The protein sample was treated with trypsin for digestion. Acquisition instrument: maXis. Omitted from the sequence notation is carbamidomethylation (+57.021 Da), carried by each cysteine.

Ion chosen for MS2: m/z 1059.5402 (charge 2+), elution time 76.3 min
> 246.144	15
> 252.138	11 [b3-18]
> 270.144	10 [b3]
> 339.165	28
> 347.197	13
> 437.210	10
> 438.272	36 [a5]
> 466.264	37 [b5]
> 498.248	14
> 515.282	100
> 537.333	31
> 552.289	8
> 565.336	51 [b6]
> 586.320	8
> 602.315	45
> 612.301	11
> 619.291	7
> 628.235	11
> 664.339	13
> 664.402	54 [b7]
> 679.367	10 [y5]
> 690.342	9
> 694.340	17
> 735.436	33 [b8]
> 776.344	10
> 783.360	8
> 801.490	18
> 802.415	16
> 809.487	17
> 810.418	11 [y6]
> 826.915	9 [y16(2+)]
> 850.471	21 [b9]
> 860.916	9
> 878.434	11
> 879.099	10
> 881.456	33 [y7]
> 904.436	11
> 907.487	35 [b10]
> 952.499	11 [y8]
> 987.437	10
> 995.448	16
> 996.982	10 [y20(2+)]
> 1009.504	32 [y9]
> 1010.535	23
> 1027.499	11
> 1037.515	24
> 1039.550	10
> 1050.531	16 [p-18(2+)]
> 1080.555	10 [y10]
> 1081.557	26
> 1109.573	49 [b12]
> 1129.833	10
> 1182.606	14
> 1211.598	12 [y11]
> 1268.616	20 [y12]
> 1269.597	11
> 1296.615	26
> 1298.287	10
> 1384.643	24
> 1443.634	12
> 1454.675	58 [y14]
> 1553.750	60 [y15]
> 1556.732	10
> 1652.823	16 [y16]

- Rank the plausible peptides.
  (+26.02)-VSGPVVVADGMAGAAMYELVR - fairly confident

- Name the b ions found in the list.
  b3, b5, b6, b7, b8, b9, b10 and b12.

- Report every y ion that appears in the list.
  y5, y6, y7, y8, y9, y10, y11, y12, y14, y15, y16 and y20.

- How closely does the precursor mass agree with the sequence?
  Since the calculated m/z is 1059.5397, the error works out to +0.4 ppm.

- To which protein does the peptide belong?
  V-type proton ATPase catalytic subunit A (VHA-A, O23654), residues 27 to 47.